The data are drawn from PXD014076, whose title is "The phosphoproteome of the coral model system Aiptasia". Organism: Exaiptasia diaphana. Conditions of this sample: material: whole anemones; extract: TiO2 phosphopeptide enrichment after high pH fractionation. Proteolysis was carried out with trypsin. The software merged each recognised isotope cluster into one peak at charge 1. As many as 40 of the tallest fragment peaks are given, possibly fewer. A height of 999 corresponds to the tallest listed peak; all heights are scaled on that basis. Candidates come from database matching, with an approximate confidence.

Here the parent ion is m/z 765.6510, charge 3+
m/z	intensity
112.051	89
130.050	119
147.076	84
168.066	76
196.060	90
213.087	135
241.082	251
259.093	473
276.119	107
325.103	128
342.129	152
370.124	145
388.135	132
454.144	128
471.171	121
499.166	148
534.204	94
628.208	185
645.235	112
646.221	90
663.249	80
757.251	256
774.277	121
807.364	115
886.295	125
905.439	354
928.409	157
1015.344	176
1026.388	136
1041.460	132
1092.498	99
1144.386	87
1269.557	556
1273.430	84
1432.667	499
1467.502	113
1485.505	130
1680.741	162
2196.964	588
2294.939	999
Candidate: RSS(+79.97)DDQKEPMSFWSETER
Assignment confidence: 0.30
Runners-up: RS(+79.97)SDDQKEPMSFWSETER (confidence 0.30); anything else (confidence 0.40)
Same sequence; the site is what is uncertain.
Fragment matches (top candidate):
112.051	89	?
130.050	119	?
147.076	84	?
168.066	76	?
196.060	90	?
213.087	135	?
241.082	251	?
259.093	473	?
276.119	107	?
325.103	128	?
342.129	152	?
370.124	145	?
388.135	132	?
454.144	128	?
471.171	121	?
499.166	148	?
534.204	94	?
628.208	185	?
645.235	112	?
646.221	90	?
663.249	80	?
757.251	256	?
774.277	121	?
807.364	115	y6
886.295	125	?
905.439	354	?
928.409	157	b8-H3PO4
1015.344	176	?
1026.388	136	b8
1041.460	132	y8
1092.498	99	?
1144.386	87	?
1269.557	556	y10
1273.430	84	?
1432.667	499	?
1467.502	113	?
1485.505	130	?
1680.741	162	?
2196.964	588	?
2294.939	999	precursor